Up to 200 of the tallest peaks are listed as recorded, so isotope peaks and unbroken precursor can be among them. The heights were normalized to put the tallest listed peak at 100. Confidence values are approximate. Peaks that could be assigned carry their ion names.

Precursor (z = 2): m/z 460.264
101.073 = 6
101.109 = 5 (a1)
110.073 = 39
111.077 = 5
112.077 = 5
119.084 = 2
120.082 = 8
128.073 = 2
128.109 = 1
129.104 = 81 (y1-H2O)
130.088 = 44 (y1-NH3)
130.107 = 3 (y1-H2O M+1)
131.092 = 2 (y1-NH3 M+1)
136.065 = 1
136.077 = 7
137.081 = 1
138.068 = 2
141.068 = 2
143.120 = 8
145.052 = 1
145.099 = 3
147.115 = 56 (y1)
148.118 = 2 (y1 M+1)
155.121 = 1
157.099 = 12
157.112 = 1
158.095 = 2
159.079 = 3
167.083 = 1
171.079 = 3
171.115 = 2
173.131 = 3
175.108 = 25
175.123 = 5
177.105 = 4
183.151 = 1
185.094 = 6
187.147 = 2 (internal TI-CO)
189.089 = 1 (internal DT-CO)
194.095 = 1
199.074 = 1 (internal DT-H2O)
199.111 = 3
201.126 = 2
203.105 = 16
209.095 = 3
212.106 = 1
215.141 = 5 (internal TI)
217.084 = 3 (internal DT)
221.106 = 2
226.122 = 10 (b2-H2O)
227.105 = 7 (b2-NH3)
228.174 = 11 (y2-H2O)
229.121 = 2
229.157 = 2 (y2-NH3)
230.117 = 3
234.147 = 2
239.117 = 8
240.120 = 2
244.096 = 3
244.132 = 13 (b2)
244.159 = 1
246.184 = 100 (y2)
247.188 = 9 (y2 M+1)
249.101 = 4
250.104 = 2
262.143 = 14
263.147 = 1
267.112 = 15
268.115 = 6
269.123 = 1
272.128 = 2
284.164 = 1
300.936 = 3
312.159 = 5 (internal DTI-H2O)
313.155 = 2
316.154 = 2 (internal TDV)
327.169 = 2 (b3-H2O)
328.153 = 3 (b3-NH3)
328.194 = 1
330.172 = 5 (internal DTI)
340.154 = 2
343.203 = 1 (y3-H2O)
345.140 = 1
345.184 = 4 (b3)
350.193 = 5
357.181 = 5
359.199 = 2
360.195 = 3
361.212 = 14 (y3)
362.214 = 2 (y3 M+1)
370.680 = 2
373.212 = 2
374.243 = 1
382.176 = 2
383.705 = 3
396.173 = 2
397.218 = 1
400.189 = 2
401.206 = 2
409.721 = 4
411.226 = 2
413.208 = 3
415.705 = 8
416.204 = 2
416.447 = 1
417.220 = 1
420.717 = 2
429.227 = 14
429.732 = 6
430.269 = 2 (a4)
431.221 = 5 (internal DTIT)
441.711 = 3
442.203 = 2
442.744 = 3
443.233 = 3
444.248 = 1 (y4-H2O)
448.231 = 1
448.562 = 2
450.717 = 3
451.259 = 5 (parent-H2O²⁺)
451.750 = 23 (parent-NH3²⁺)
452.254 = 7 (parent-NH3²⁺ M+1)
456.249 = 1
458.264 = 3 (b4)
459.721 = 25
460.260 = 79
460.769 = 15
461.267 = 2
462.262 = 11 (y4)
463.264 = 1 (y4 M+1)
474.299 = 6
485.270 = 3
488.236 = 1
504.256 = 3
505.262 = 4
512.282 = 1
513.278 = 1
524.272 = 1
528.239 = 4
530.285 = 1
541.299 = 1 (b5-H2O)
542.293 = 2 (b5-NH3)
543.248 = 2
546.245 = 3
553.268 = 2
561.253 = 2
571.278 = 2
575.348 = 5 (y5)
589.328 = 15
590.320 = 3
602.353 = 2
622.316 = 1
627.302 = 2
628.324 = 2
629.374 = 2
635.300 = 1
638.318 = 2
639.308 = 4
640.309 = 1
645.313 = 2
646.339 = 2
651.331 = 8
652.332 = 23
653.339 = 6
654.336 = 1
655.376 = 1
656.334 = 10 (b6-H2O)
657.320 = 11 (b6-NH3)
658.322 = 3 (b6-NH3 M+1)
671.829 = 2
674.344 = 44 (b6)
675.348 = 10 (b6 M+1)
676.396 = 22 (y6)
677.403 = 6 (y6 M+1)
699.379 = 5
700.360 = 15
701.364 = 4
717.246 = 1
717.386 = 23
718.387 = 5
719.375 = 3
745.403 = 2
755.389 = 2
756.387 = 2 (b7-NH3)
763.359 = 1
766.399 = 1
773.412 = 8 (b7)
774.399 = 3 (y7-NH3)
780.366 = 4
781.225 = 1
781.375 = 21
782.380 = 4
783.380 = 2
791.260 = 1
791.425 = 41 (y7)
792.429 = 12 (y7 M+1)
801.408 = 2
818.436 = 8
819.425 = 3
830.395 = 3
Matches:
  KDTITDVK (prob. 99%)
Elemental formula: C39H70N10O15; Theoretical neutral mass: 918.5022 Da; Intensity explained: 47%; Cleavages seen: 7 of 7; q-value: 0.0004

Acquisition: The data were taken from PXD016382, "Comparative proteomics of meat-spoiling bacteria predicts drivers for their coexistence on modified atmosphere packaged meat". Sample conditions: material: bacterial cells; medium: meat simulation medium; time: exponential growth phase. Digestion: trypsin. For these measurements the instrument was Q Exactive HF-X and fragmentation was done by HCD.